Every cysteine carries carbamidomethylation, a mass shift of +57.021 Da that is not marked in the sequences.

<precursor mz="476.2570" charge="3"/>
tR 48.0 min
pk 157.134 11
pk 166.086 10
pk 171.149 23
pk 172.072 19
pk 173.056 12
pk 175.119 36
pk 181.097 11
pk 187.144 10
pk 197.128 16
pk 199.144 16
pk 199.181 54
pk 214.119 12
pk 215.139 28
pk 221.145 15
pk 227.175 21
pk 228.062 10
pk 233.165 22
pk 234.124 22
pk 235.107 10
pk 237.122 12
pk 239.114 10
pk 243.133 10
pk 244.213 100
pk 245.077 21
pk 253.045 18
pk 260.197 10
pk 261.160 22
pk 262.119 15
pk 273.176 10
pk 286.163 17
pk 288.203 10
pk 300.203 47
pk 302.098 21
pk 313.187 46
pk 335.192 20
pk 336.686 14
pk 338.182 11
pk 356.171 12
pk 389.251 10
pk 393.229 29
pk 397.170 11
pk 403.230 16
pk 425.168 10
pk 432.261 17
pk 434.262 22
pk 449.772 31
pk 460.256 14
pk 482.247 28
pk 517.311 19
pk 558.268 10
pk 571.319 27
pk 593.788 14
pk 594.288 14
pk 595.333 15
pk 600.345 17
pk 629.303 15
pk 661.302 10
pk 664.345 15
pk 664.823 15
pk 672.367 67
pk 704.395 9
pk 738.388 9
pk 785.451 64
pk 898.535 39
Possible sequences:
#1 NGDEIILTHVSTK, 0.99
Modifications: none
Molecular formula: C61H103N17O22
Explained intensity: 29%
Backbone bonds with an ion: 7 of 12
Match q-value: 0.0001
Source protein: MIR domain protein (EHI_100480, C4M0T6)
Residues: 96-108
Protein's organism: Entamoeba histolytica
Neutral mass: 1425.749 Da
Marked peaks: 172.072 [b2], 286.163 [y5++], 302.098 [int(GDE)], 335.192 [y3], 336.686 [y6++], 338.182 [int(THV)], 393.229 [y7++], 434.262 [y4], 449.772 [y8++], 571.319 [y5], 672.367 [y6], 785.451 [y7], 898.535 [y8]

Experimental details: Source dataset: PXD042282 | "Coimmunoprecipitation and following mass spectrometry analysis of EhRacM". This one is from Entamoeba histolytica HM-1:IMSS. Conditions of this sample: strain: HM-1:IMSS; material: trophozoites; genotype: empty vector (pEhEx-HA mock); treatment: DSP crosslinking; medium: BIS medium; extract: anti-HA co-immunoprecipitation eluate. The enzyme used for digestion was trypsin. Source instrument: Orbitrap Fusion Lumos.